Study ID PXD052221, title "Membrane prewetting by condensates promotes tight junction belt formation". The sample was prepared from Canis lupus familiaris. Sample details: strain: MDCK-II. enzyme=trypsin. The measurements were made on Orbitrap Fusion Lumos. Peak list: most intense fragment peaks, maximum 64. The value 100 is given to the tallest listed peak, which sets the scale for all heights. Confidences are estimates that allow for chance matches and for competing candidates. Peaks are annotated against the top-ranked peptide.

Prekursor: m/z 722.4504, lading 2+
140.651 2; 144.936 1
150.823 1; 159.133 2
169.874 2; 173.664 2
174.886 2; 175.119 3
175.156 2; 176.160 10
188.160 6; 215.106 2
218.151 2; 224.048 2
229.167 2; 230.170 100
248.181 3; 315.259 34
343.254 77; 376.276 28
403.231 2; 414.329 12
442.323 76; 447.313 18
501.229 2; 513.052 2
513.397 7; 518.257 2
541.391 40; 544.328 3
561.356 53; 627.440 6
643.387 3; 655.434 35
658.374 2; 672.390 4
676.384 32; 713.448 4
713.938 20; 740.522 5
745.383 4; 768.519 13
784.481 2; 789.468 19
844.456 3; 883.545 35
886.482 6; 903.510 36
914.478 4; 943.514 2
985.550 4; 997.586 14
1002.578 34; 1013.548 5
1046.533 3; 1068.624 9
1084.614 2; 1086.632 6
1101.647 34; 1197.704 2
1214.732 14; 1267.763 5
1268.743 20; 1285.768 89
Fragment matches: 230.170 whole tag | 315.259 a1 | 343.254 b1 | 376.276 y1 | 414.329 a2 | 442.323 b2 | 447.313 y2 | 513.397 a3 | 541.391 b3 | 544.328 y3-NH3 | 561.356 y3 | 627.440 a4 | 655.434 b4 | 658.374 y4-H2O | 676.384 y4 | 713.448 prec-H2O++ | 713.938 prec-NH3++ | 740.522 a5 | 768.519 b5 | 789.468 y5 | 883.545 b6 | 886.482 y6-NH3 | 903.510 y6 | 985.550 y7-NH3 | 997.586 b7 | 1002.578 y7 | 1068.624 b8 | 1084.614 y8-NH3 | 1101.647 y8
Interpretation: [TMT6plex]-LVVNIDNAK[TMT6plex]
Estimated confidence: 0.99
Formula: C59[13C]8H116N14[15N]2O18
Monoisotopic mass: 1442.8863 Da
Backbone bonds with an ion: 8 of 8
Measured neutral mass: 1442.886 Da